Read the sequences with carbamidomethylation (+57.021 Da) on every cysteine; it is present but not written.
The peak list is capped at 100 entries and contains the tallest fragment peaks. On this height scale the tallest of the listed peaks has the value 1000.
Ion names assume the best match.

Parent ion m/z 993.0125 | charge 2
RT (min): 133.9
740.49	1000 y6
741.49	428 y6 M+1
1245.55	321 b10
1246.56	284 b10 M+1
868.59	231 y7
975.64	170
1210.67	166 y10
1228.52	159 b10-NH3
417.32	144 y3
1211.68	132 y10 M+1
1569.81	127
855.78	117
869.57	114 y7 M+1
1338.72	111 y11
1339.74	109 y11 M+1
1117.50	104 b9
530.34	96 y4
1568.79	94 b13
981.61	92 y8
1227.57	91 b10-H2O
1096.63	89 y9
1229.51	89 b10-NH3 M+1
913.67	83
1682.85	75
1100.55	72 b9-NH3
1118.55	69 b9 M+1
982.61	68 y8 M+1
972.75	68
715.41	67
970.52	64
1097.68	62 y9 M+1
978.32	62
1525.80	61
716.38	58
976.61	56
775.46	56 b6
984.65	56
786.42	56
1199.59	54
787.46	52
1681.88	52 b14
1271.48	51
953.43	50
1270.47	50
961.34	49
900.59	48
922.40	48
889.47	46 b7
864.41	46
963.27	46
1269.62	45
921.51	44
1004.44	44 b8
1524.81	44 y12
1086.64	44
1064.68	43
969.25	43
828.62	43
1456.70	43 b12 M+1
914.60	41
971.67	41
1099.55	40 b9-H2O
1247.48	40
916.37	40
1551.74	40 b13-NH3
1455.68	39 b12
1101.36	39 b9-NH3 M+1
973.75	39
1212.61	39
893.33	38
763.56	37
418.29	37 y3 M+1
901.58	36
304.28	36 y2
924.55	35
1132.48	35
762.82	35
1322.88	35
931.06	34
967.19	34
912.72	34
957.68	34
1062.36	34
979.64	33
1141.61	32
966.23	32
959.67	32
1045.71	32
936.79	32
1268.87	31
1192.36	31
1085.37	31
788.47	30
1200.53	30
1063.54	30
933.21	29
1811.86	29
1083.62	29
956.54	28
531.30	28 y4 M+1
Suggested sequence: ISEMWQNDLQPLLIER
Posterior probability: 99%
Monoisotopic mass: 1984.0088 Da; Backbone bonds with an ion: 10 of 15; Observed mass: 1984.010 Da; Stretches of unproven order: I1-M4, P11-L12, E15-R16

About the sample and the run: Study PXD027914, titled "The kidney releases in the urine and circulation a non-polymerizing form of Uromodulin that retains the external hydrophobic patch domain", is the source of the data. The sample was obtained from Homo sapiens. The sample: method: Orbitrap Fusion Lumos, trypsin digest, CID. Protease used: trypsin. Fragmented using CID. Expect fragment mass errors of up to 0.5 m/z.